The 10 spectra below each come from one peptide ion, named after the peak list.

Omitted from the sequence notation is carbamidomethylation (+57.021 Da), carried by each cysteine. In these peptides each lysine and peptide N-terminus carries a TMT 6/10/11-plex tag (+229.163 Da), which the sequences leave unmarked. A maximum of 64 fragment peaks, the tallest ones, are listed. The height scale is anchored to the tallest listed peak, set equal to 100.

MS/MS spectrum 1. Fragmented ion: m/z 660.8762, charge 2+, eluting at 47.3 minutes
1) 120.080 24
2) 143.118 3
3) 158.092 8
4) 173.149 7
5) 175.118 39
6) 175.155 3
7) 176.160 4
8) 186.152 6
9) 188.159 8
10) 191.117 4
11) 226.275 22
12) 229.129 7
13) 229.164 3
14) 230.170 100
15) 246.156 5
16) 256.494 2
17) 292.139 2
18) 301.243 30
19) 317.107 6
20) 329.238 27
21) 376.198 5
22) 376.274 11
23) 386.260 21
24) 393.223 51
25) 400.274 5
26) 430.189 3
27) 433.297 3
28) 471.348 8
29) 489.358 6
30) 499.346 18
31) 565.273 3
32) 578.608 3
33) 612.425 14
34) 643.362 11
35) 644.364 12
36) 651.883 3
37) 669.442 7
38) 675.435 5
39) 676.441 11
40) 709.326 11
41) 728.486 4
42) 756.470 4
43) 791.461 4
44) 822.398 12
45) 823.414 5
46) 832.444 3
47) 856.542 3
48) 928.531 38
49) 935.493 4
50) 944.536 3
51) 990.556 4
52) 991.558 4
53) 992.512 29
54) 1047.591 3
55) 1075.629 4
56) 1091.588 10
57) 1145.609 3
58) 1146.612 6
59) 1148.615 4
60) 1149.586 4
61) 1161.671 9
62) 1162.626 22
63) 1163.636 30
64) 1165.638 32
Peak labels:
F immonium	120.080
y1-NH3	158.092
y1	175.118
y2-NH3	229.129
cleaved tag	230.170
y2	246.156
a1	301.243
internal-GSGD	317.107
b1	329.238
y3-NH3	376.198
b2	386.260
y3	393.223
a3	471.348
b3	499.346
y5	565.273
b4	612.425
b5	669.442
y7	709.326
a6	728.486
b6	756.470
y8	822.398
b8	928.531
y9	935.493
y10	992.512
Top hit: VGILGSGDFAR
How sure: very high, 99%
Also possible: none
Molecular formula: C56[13C]4H98N15[15N]O17 | Monoisotopic mass: 1319.7400 Da | Mass error: -1.7 ppm | Matched intensity: 62% | Neutral mass: 1319.738 Da

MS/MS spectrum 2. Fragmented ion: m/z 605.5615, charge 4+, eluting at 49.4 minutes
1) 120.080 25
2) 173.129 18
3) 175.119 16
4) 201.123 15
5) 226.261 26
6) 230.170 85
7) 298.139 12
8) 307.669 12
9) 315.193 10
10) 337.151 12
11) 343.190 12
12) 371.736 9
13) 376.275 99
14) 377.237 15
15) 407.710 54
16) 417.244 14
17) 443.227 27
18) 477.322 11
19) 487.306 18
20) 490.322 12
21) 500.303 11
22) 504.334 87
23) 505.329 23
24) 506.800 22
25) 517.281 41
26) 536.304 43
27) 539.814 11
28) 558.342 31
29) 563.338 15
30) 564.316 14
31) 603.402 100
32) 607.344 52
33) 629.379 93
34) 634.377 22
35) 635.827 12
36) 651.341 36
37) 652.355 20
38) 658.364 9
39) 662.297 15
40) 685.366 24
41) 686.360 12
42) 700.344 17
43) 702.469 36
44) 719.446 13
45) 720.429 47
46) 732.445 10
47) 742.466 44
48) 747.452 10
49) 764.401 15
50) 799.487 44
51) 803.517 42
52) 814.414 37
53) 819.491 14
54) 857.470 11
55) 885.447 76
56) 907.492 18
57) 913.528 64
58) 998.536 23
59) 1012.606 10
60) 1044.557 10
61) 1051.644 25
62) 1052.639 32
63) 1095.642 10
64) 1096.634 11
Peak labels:
F immonium	120.080
y1	175.119
cleaved tag	230.170
y3	417.244
b3	563.338
y4	564.316
b4	634.377
b9^2	635.827
y5	651.341
b10^2	700.344
b5	747.452
b6	907.492
b7	1044.557
Top hit: GYLAICHPEEQQLSFIER
How sure: high, 90%
Also possible: none
Molecular formula: C105[13C]4H168N27[15N]O32S | Monoisotopic mass: 2418.2205 Da | Mass error: -1.5 ppm | Matched intensity: 16% | Neutral mass: 2418.217 Da

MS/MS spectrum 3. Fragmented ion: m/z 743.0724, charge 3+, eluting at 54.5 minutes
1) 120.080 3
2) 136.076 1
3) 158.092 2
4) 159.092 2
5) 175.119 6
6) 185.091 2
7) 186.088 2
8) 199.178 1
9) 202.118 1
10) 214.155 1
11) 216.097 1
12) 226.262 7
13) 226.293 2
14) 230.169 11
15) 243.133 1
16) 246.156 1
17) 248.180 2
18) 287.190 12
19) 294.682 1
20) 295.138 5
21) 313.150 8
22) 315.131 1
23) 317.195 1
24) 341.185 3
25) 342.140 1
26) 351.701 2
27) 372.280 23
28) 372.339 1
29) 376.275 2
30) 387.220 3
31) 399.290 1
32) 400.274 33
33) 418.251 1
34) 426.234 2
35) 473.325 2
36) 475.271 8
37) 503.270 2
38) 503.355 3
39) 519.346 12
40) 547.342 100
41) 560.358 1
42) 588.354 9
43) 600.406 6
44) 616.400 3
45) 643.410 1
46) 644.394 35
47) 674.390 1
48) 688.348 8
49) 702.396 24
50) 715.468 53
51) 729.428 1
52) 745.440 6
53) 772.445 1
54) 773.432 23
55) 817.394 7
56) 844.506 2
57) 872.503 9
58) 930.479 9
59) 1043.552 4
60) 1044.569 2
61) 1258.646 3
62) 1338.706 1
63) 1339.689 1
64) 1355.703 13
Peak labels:
y1-NH3	158.092
W immonium	159.092
y1	175.119
cleaved tag	230.169
y2	246.156
internal-PSQ-H2O	295.138
internal-PSQ	313.150
internal-EGQ	315.131
y3	317.195
b2	418.251
internal-PSQI	426.234
b3	475.271
y4	503.270
a4	560.358
b4	588.354
y6	688.348
b5	702.396
a6	745.440
b6	773.432
y7	817.394
a7	844.506
b7	872.503
y8	930.479
y9	1043.552
y11	1258.646
y12	1355.703
Top hit: STGLNAVPSQILEGQWAAR
How sure: very high, 99%
Also possible: none
Molecular formula: C95[13C]4H160N27[15N]O30 | Monoisotopic mass: 2226.1960 Da | Mass error: -0.3 ppm | Matched intensity: 34% | Neutral mass: 2226.195 Da

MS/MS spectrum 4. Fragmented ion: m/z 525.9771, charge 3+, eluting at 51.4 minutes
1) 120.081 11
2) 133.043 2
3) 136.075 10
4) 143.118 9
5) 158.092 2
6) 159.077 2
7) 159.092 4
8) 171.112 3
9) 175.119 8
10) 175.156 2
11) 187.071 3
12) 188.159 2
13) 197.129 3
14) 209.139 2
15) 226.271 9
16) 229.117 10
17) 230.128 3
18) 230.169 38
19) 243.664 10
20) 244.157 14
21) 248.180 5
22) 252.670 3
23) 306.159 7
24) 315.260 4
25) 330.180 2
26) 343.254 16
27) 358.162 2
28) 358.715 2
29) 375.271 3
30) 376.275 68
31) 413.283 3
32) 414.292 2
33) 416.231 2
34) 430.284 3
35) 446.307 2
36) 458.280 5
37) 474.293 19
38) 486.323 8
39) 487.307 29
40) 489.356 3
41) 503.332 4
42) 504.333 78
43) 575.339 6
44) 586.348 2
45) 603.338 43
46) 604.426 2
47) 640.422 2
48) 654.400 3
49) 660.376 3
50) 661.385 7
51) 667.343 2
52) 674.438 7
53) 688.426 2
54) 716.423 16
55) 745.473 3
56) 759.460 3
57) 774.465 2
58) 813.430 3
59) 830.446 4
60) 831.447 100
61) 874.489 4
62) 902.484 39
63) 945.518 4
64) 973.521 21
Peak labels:
internal-AV-CO	143.118
internal-DA-CO	159.077
internal-AV	171.112
internal-DA	187.071
internal-LD	229.117
cleaved tag	230.169
y2-NH3^2	244.157
y2^2	252.670
a1	315.260
b1	343.254
internal-ELD	358.162
y1	376.275
b2	474.293
y2-H2O	486.323
y2	504.333
a3	575.339
b3	603.338
y4	674.438
a4	688.426
b4	716.423
y5	745.473
b5-H2O	813.430
b5	831.447
a6	874.489
b6	902.484
b7	973.521
Top hit: LMELDAAVQK
How sure: very high, 99%
Also possible: none
Molecular formula: C64[13C]8H124N14[15N]2O20S | Monoisotopic mass: 1574.9108 Da | Mass error: -0.8 ppm | Matched intensity: 75% | Neutral mass: 1574.909 Da

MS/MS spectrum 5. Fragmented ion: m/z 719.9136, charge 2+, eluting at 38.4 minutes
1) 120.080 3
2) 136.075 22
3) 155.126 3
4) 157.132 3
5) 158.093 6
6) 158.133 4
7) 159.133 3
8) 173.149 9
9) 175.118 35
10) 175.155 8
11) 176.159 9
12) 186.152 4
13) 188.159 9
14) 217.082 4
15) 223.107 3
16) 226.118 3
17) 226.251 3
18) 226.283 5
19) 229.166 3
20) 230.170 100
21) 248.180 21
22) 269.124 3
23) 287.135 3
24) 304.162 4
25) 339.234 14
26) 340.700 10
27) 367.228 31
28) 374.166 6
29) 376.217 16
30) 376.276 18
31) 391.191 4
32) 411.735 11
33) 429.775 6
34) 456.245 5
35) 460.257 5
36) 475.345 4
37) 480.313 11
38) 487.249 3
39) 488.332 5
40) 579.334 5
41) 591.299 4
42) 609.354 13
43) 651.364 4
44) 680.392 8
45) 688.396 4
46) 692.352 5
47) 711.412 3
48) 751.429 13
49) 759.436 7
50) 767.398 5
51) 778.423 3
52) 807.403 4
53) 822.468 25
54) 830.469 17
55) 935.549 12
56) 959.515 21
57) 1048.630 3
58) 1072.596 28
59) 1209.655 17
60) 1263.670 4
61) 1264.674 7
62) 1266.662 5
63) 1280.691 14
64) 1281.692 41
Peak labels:
y1-NH3	158.093
y1	175.118
internal-SE	217.082
cleaved tag	230.170
y2-NH3	287.135
y2	304.162
a1	339.234
b1	367.228
y3-NH3	374.166
b5^2	376.217
y3	391.191
b6^2	411.735
b2	480.313
y4-NH3	487.249
b3	609.354
b4	680.392
y6	688.396
b5	751.429
y7	759.436
b6	822.468
y8	830.469
b7	935.549
y9	959.515
b8	1048.630
y10	1072.596
Top hit: HLEAAALLSER
How sure: very high, 99%
Also possible: none
Molecular formula: C60[13C]4H108N17[15N]O19 | Monoisotopic mass: 1437.8143 Da | Mass error: -1.1 ppm | Matched intensity: 58% | Neutral mass: 1437.813 Da

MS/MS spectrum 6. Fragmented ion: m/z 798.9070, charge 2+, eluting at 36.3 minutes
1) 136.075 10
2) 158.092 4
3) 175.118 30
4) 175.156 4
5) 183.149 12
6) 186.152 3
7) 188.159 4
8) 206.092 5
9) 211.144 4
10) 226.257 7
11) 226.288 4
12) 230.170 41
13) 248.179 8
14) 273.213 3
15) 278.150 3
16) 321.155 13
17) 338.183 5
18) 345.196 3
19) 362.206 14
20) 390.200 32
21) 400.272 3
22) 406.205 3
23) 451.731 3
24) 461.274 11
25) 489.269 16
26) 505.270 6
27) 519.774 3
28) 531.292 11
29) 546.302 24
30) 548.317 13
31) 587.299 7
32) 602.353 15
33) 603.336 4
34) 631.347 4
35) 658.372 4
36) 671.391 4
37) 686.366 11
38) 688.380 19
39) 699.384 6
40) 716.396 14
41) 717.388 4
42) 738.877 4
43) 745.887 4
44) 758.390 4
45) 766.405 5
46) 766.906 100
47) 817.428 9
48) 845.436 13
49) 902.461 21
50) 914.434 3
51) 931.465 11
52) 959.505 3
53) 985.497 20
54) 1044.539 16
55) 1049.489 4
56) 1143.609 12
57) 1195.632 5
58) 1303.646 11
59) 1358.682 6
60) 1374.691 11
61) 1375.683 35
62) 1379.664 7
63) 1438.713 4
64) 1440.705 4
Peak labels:
Y immonium	136.075
y1-NH3	158.092
y1	175.118
cleaved tag	230.170
y2-NH3	321.155
y2	338.183
a1	362.206
b1	390.200
a2	461.274
b2	489.269
y4-NH3	531.292
y4	548.317
b3	602.353
y6-CH4SO	688.380
b4	716.396
precursor-CH4SO^2	766.906
b5	845.436
b6	902.461
y8-CH4SO	931.465
b7-CH4SO	985.497
y9-CH4SO	1044.539
b7	1049.489
y10-CH4SO	1143.609
b9-CH4SO	1195.632
Top hit: CVLNEGM[+15.9949]PIYR
How sure: very high, 99%
Also possible: none
Molecular formula: C66[13C]4H114N17[15N]O20S2 | Monoisotopic mass: 1595.8003 Da | Mass error: -0.5 ppm | Matched intensity: 64% | Neutral mass: 1595.799 Da

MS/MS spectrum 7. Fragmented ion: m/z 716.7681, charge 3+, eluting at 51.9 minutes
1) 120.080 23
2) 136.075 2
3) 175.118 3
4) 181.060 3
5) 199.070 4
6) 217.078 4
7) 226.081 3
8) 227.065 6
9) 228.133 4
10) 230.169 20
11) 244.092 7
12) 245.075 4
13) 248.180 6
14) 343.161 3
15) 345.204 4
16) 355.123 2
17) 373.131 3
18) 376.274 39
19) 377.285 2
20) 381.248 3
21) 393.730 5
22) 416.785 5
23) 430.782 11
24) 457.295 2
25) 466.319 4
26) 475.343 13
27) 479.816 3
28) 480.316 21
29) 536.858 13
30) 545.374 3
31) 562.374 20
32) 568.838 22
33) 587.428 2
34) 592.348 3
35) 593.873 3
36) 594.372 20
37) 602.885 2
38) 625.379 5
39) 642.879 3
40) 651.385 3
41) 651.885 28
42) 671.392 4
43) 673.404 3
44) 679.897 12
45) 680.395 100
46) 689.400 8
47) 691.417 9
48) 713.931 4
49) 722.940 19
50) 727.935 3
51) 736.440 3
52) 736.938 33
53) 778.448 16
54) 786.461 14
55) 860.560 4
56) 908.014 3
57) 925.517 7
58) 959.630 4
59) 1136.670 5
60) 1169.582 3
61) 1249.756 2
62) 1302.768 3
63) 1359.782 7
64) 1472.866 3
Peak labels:
F immonium	120.080
cleaved tag	230.169
y4^2	345.204
y1	376.274
y5^2	393.730
b6^2	568.838
b1	587.428
y3	592.348
b7^2	625.379
y4-H2O	671.392
b8-NH3^2	673.404
y4	689.400
b6	1136.670
b7	1249.756
Top hit: KTFVSDLLPPTDK
How sure: very high, 99%
Also possible: none
Molecular formula: C91[13C]12H169N18[15N]3O27 | Monoisotopic mass: 2147.2810 Da | Mass error: +0.7 ppm | Matched intensity: 24% | Neutral mass: 2147.282 Da

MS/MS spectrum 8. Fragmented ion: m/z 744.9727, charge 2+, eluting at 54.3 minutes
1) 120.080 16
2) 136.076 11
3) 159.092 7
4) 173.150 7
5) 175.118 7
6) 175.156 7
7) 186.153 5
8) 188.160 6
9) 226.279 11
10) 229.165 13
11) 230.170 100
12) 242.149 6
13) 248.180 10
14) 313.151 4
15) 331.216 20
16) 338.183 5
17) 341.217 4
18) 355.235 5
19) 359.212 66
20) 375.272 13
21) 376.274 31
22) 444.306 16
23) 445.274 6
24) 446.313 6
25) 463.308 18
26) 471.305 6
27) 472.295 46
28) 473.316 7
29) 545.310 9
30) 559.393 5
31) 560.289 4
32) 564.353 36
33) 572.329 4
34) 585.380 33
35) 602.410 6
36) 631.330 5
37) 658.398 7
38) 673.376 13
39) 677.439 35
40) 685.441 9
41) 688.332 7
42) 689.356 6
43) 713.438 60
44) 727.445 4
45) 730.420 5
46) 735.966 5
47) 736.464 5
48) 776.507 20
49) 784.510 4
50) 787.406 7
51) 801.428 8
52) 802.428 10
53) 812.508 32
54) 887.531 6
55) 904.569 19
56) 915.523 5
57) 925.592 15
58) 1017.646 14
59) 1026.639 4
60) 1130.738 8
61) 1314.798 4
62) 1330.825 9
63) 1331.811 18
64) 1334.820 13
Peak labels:
cleaved tag	230.170
internal-LQ	242.149
a1	331.216
internal-LQV	341.217
internal-ILQ	355.235
b1	359.212
y1	376.274
a2	444.306
y2	463.308
b2	472.295
y3	564.353
b3	585.380
y4	677.439
a4	685.441
b4	713.438
precursor-H2O^2	735.966
precursor-NH3^2	736.464
y5	776.507
a5	784.510
b5	812.508
y6-NH3	887.531
y6	904.569
b6	925.592
y7	1017.646
b7	1026.639
y8	1130.738
Top hit: EILQVITSK
How sure: very high, 99%
Also possible: none
Molecular formula: C62[13C]8H123N13[15N]2O19 | Monoisotopic mass: 1487.9329 Da | Mass error: -1.4 ppm | Matched intensity: 68% | Neutral mass: 1487.931 Da

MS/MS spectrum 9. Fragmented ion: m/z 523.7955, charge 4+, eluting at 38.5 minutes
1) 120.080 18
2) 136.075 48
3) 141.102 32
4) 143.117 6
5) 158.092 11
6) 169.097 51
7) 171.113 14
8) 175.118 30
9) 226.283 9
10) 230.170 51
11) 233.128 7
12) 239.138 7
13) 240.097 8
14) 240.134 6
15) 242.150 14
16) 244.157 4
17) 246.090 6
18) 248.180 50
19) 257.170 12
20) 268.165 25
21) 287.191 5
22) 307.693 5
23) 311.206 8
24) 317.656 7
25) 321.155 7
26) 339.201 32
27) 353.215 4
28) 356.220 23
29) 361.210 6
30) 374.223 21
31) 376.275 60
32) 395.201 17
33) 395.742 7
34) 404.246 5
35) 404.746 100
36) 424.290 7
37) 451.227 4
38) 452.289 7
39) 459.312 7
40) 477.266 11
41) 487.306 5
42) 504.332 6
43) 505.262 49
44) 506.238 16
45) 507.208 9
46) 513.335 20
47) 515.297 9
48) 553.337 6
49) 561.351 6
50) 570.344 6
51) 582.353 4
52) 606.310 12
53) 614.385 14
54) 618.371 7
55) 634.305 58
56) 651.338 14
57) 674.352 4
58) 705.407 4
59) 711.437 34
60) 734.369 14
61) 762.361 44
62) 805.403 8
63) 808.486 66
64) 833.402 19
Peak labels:
internal-AP-CO	141.102
internal-AV-CO	143.117
internal-AP	169.097
internal-AV	171.113
cleaved tag	230.170
internal-APA	240.134
internal-AVA	242.150
y2^2	257.170
internal-PAV	268.165
b1	287.191
y3^2	307.693
internal-APAV	339.201
y4^2	356.220
b2	374.223
y1	376.275
y5-H2O^2	395.742
y5^2	404.746
internal-PAVAL	452.289
a3	477.266
b3	505.262
y2	513.335
a4	606.310
y3	614.385
b4	634.305
y4	711.437
a5	734.369
b5	762.361
a6	805.403
y5	808.486
b6	833.402
Top hit: GSMEQAPAVALPPTHK
How sure: very high, 99%
Also possible: none
Molecular formula: C87[13C]8H156N22[15N]2O26S | Monoisotopic mass: 2091.1552 Da | Mass error: -1.1 ppm | Matched intensity: 69% | Neutral mass: 2091.153 Da

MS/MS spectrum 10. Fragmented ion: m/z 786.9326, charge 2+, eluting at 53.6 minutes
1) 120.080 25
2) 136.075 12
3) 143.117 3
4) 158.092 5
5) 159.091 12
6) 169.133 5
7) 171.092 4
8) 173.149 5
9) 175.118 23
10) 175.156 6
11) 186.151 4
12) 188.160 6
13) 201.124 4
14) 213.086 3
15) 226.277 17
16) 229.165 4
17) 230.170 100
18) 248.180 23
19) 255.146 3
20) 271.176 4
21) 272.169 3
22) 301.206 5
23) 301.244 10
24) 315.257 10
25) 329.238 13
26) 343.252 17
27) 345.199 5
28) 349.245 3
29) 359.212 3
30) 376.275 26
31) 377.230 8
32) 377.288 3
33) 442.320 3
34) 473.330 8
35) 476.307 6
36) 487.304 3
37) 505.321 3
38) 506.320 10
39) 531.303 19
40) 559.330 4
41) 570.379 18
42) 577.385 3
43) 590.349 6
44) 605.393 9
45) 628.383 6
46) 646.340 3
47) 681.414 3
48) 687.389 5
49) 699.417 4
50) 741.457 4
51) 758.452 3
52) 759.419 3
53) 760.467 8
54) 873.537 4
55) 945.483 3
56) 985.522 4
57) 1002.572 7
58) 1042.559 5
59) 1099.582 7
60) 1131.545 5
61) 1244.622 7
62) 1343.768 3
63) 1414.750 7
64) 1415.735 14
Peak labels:
y1-NH3	158.092
W immonium	159.091
y1	175.118
cleaved tag	230.170
y2-NH3	271.176
a1	301.244
b1	329.238
b2	442.320
y4	531.303
b4	628.383
b5	741.457
y8	945.483
b8	1042.559
b9	1099.582
y10	1131.545
y11	1244.622
Top hit: VIGELGEDGWIR
How sure: very high, 99%
Also possible: none
Molecular formula: C68[13C]4H114N17[15N]O21 | Monoisotopic mass: 1571.8510 Da | Mass error: -0.3 ppm | Matched intensity: 40% | Neutral mass: 1571.851 Da

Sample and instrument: The sample was taken from Homo sapiens. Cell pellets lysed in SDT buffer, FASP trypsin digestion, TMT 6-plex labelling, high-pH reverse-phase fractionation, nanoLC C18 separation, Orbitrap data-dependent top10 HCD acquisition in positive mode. Conditions of this sample: strain: SaOS-2; material: osteosarcoma cells; tmt mix: MST4 overexpression and empty vector control, three replicates each. Cleavage enzyme: trypsin. Spectra were acquired by HCD fragmentation; the instrument was Orbitrap Fusion.